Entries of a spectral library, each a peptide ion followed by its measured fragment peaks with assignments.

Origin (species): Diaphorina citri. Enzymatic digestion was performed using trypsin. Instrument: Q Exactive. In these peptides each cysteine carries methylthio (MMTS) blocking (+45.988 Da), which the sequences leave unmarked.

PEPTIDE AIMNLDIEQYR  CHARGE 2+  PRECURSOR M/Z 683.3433
104.05	39	imm. M
110.07	11	?
116.07	6	?
120.08	8	?
129.10	14	?
136.08	9	imm. Y
137.15	4	?
141.10	8	?
157.13	100	a2
169.10	5	?
175.12	21	y1
183.15	5	?
185.13	41	b2
186.12	7	?
200.14	8	internal NL-28
200.84	5	?
201.07	6	?
201.12	14	internal LD-28
211.14	8	?
214.12	7	?
215.14	10	internal IE-28
216.71	4	?
217.14	5	?
228.13	7	internal NL
229.12	8	internal LD
243.13	7	internal IE
246.09	26	internal MN
299.17	5	?
314.15	5	?
359.17	8	internal IMN
385.19	8	?
397.20	5	?
400.19	5	?
422.01	6	?
430.21	5	b4
466.24	15	y3
498.28	4	?
595.28	22	y4
708.37	30	y5
728.92	5	?
782.38	5	?
823.39	56	y6
865.39	4	?
879.71	5	?
909.38	7	?
936.47	26	y7
1033.49	6	y8-17
1034.48	7	y8-17 M+1
1050.52	32	y8
1061.47	5	?
1155.59	6	?
1164.53	6	y9-17
1181.56	23	y9
ID confidence: 0.99